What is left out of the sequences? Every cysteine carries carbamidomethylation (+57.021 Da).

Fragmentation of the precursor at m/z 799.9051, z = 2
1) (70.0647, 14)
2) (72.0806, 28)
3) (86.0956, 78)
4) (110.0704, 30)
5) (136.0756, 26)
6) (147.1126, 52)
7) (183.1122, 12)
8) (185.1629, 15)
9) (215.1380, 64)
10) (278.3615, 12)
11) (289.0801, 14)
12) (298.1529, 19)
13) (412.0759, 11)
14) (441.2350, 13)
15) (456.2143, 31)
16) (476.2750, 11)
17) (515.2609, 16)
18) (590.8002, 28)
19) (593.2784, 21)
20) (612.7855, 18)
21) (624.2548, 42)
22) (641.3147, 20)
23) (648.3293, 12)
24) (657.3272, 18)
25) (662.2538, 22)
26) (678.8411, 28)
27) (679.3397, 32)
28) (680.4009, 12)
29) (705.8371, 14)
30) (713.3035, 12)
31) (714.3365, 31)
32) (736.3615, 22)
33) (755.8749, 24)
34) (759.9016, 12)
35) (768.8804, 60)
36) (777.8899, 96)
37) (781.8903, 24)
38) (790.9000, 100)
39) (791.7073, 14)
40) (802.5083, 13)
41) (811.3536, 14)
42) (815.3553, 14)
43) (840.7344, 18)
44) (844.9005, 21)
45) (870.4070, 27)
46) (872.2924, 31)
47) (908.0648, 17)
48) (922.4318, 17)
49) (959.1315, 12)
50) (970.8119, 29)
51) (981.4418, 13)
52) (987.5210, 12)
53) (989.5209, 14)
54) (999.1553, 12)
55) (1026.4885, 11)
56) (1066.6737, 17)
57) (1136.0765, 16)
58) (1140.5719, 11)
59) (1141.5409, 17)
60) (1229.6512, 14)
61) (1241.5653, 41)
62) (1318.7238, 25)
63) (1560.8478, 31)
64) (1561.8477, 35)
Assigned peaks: no ion series assigned
Top hit: unidentified
Precursor neutral mass: 1597.796 Da

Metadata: The protease used was trypsin. Note that fragmentation was by CID.